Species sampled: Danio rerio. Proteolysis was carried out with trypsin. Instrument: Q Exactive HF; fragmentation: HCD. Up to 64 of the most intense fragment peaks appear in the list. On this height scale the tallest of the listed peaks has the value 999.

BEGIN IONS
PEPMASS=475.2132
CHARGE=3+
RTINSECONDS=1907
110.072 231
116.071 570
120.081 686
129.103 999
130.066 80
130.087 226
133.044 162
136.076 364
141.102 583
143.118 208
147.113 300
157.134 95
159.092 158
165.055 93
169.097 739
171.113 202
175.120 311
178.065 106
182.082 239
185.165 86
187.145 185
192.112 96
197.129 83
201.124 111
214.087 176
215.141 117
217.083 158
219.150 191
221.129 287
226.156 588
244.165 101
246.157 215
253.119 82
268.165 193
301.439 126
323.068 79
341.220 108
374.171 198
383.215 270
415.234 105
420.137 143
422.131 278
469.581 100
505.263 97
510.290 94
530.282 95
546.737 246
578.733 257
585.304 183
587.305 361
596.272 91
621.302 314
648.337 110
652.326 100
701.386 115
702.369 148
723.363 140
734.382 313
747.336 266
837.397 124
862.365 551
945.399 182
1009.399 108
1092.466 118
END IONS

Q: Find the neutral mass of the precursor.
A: Take the m/z, subtract 1.00728, multiply what remains by 3, and you get 1422.618 Da.

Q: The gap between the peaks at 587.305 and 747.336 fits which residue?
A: The residue mass of cysteine (C) with carbamidomethylation is 160.031, which matches the gap of 160.031.

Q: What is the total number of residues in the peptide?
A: Residues: 12.

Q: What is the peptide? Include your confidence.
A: PAVFM[+15.9949]DC[+57.0215]GFHAR [almost certain]

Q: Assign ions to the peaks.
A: 110.072: imm. H, 120.081: imm. F, 133.044: imm. C(cam), 141.102: a2+, 169.097: b2+, 175.120: y1+, 192.112: y3++, 246.157: y2+, 268.165: b3+, 374.171: y6++, 383.215: y3+, 415.234: b4+, 530.282: y4+, 546.737: y9-CH4SO++, 578.733: y9++, 587.305: y5+, 747.336: y6+, 862.365: y7+, 945.399: y8-CH4SO+, 1009.399: y8+, 1092.466: y9-CH4SO+

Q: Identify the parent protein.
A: Carboxypeptidase B (cpb1, F1QJN9), residues 166 to 177.

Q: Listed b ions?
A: b2, b3 and b4.